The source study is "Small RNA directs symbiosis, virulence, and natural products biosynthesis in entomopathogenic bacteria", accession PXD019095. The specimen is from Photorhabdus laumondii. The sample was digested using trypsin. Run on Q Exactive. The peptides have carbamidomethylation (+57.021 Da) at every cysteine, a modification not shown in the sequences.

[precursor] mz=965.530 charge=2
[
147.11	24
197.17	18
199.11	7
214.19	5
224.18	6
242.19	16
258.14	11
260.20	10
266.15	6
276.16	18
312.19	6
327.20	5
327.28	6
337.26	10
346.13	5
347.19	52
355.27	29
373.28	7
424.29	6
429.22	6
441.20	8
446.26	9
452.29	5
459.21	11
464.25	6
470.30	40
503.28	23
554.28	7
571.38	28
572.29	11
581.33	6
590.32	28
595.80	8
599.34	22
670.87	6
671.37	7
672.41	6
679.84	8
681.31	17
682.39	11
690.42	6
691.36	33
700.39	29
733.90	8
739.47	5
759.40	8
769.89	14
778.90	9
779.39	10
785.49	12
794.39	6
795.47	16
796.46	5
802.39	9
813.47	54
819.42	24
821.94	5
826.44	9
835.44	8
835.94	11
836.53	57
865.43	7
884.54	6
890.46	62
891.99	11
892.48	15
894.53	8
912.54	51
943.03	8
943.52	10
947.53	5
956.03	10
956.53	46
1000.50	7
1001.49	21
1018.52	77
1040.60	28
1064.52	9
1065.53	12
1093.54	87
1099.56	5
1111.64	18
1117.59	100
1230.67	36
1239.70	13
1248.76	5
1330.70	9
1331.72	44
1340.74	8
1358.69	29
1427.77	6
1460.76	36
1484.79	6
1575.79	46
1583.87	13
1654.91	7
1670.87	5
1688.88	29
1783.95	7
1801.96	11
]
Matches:
  KLIDETIVQAQTSGVAEK 99%
Elemental formula: C83H144N22O30
Calculated monoisotopic mass: 1929.0419 Da
Matched intensity: 71%
Bond coverage: 17 of 17
Neutral mass: 1929.045 Da
Peak assignments: y1 147.11, a2 214.19, b2-H2O 224.18, b2 242.19, y2-H2O 258.14, y2 276.16, a3 327.28, b3-H2O 337.26, internal DET 346.13, y3 347.19, b3 355.27, y4 446.26, b4-H2O 452.29, internal IDET 459.21, b4 470.30, y5 503.28, b5-H2O 581.33, y6 590.32, b5 599.34, b12^2+ 670.87, b12^2+ 13C 671.37, y7 691.36, b6 700.39, b14-H2O^2+ 733.90, y15-H2O^2+ 779.39, a7 785.49, b7-H2O 795.47, b7-H2O 13C 796.46, y8-NH3 802.39, b7 813.47, y8 819.42, y16-H2O^2+ 835.94, a8 884.54, y9 890.46, b17^2+ 892.48, b8-H2O 894.53, b8 912.54, precursor-H2O^2+ 956.53, y10-H2O 1000.50, y10-NH3 1001.49, y10 1018.52, b9 1040.60, b10 1111.64, y11 1117.59, y12 1230.67, b11 1239.70, y13 1331.72, b12 1340.74, b13 1427.77, y14 1460.76, b14 1484.79, y15 1575.79, b15 1583.87, b16 1654.91, y16-H2O 1670.87, y16 1688.88, b17 1783.95, y17 1801.96